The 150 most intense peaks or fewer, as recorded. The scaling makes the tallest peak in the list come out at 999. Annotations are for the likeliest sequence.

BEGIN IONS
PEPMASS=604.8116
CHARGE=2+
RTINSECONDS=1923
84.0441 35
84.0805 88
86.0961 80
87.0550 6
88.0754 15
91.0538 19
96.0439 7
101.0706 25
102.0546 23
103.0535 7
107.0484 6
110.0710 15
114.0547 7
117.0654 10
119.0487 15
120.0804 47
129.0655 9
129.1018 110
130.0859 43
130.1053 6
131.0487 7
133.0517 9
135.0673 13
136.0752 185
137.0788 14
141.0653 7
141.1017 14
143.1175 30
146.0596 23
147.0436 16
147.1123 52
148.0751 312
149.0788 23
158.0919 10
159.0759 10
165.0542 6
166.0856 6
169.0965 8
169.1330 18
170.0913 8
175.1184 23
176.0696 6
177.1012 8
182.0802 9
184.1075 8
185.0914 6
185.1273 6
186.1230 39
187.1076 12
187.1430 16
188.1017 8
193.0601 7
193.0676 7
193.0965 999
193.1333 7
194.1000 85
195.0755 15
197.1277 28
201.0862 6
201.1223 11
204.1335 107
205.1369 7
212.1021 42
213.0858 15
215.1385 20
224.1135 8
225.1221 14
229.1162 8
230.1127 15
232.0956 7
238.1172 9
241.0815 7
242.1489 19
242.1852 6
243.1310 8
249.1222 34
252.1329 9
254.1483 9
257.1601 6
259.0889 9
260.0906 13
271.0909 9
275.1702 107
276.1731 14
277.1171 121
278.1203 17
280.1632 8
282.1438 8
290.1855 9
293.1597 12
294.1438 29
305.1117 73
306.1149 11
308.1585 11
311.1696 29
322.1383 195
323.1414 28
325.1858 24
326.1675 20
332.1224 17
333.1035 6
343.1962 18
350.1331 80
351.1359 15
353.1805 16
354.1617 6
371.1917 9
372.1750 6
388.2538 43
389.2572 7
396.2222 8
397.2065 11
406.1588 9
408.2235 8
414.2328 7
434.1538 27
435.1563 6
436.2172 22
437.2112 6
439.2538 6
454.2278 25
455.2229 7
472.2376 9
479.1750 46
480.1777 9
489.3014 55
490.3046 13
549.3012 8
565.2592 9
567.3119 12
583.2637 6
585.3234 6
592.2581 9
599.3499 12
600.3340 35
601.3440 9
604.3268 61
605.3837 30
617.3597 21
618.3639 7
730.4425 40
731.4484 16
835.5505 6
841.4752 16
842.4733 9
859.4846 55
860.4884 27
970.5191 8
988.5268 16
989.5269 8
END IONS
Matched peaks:
  84.0441 imm E-H2O
  84.0805 imm K-NH3
  86.0961 imm L/I
  101.0706 imm Q
  102.0546 imm E
  129.0655 int. AG
  129.1018 y1-H2O
  130.0859 y1-NH3
  130.1053 y1-H2O isotope
  136.0752 imm Y
  137.0788 imm Y isotope
  147.1123 y1
  185.1273 int. LA
  186.1230 y2-H2O
  187.1076 y2-NH3
  187.1430 int. TL-CO
  193.0965 a1
  194.1000 a1 isotope
  197.1277 int. TL-H2O
  204.1335 y2
  205.1369 y2 isotope
  212.1021 int. QT-H2O
  215.1385 int. TL
  225.1221 int. EL-H2O
  230.1127 int. QT
  241.0815 int. EE-H2O
  242.1489 int. LQ
  243.1310 int. EL
  257.1601 y3-H2O
  259.0889 int. EE
  275.1702 y3
  276.1731 y3 isotope
  322.1383 a2
  323.1414 a2 isotope
  325.1858 int. LQT-H2O
  332.1224 b2-H2O
  343.1962 int. LQT
  350.1331 b2
  351.1359 b2 isotope
  353.1805 int. ELQ-H2O
  354.1617 int. EEL-H2O
  371.1917 int. ELQ
  372.1750 int. EEL
  388.2538 y4
  389.2572 y4 isotope
  414.2328 int. QTLA
  472.2376 int. ELQT
  479.1750 b3
  480.1777 b3 isotope
  489.3014 y5
  490.3046 y5 isotope
  592.2581 b4
  599.3499 y6-H2O
  600.3340 y6-NH3
  617.3597 y6
  618.3639 y6 isotope
  730.4425 y7
  731.4484 y7 isotope
  841.4752 y8-H2O
  842.4733 y8-H2O isotope
  859.4846 y8
  860.4884 y8 isotope
  970.5191 y9-H2O
  988.5268 y9
  989.5269 y9 isotope
Likeliest peptide: (cam)-YEELQTLAGK
Match confidence: 85%
Mods: carbamidomethylation on the N-terminus
Chemical formula: C53H85N13O19
Precursor error: +0.1 ppm
Matched intensity: 67%
Cleavages seen: 9 of 9
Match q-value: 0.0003
Observed mass: 1207.609 Da
Order taken from the database: none

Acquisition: Sample conditions: genotype: wild type. Enzyme: trypsin. The peptide ions were fragmented by HCD.